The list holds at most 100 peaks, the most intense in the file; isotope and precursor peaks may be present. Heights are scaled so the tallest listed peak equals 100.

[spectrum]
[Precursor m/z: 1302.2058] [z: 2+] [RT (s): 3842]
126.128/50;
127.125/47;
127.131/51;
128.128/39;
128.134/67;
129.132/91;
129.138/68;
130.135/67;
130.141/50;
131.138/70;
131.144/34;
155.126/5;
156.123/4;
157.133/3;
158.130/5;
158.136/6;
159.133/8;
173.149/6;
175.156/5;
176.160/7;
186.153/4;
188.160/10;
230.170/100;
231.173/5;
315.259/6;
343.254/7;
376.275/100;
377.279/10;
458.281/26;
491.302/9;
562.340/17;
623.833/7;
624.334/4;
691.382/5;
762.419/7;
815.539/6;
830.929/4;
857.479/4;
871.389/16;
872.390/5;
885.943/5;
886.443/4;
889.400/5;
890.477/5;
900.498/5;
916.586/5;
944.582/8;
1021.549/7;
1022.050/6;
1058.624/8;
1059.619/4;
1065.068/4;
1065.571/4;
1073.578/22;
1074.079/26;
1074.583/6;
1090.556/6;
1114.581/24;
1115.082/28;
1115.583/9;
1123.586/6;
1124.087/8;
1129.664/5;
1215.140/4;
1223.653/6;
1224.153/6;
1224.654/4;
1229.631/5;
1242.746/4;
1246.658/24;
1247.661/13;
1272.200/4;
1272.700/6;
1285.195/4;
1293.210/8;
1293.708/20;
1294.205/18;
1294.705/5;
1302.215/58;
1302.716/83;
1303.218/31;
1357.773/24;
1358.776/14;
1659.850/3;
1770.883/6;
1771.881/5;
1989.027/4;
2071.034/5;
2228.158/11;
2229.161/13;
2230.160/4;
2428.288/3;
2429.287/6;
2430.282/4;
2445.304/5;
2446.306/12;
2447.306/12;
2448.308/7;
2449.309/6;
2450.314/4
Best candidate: [TMT6plex]-LDK[TMT6plex]ENAIDRAEQAEADK[TMT6plex]
Probability: 0.50
Lower-ranked matches: [TMT6plex]-LDK[TMT6plex]ENALDRAEQAEADK[TMT6plex] (prob. 0.50)
These differ only by I and L, which have the same mass.
Ion assignments, taking the likeliest candidate: y(1) = 376.275; y(2) = 491.302; y(3) = 562.340; y(4) = 691.382; y(5) = 762.419; y(6) = 890.477; y(8) = 1090.556; y(9) = 1246.658; y(9)++ = 623.833; y(13) = 1659.850; y(15)++ = 1073.578; b(1) = 343.254; b(2) = 458.281; b(3) = 815.539; b(4) = 944.582; b(5) = 1058.624; b(6) = 1129.664; b(7) = 1242.746; b(8) = 1357.773; b(11)++ = 857.479; b(14)++ = 1021.549; b(16) = 2228.158; b(16)++ = 1114.581; y(9)-NH3 = 1229.631; y(14)-H2O = 1770.883; y(14)-H2O++ = 885.943; y(15)-NH3++ = 1065.068; a(1) = 315.259; a(4) = 916.586; precursor-H2O++ = 1293.210; precursor-NH3++ = 1293.708; precursor++ = 1302.215; intact tag = 230.170; reporter ion = 126.128; reporter ion = 127.125; reporter ion = 127.131; reporter ion = 128.128; reporter ion = 128.134; reporter ion = 129.132; reporter ion = 129.138; reporter ion = 130.135; reporter ion = 130.141; reporter ion = 131.138; reporter ion = 131.144; intact tag M+1 = 231.173; y(1) M+1 = 377.279; y(9)++ M+1 = 624.334; y(14)-H2O++ M+1 = 886.443; b(14)++ M+1 = 1022.050; b(5) M+1 = 1059.619; y(15)-NH3++ M+1 = 1065.571; y(15)++ M+1 = 1074.079; y(15)++ M+2 = 1074.583; b(16)++ M+1 = 1115.082; b(16)++ M+2 = 1115.583; y(9) M+1 = 1247.661; precursor-NH3++ M+1 = 1294.205; precursor-NH3++ M+2 = 1294.705; precursor++ M+1 = 1302.716; precursor++ M+2 = 1303.218; b(8) M+1 = 1358.776; y(14)-H2O M+1 = 1771.881; b(16) M+1 = 2229.161; b(16) M+2 = 2230.160

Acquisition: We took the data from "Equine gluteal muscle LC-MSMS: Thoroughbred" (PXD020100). Species of origin: Equus caballus. The study asks which muscle proteins and pathways underlie susceptibility to recurrent exertional rhabdomyolysis in Thoroughbred racehorses. Gluteus medius biopsies from race-trained mares taken after exercise were compared between healthy controls and RER-susceptible horses (between episodes) by TMT-labelled quantitative proteomics; dantrolene-treated susceptible horses were studied by RNA-seq. The single deposited run is a merged TMT11 multiplex containing all samples. Conditions of this sample: strain: Thoroughbred; material: gluteus medius muscle; mixed groups: 5 RER-susceptible and 5 control horses in one TMT11 multiplex. Digestion protease: trypsin. Which instrument? Q Exactive HF.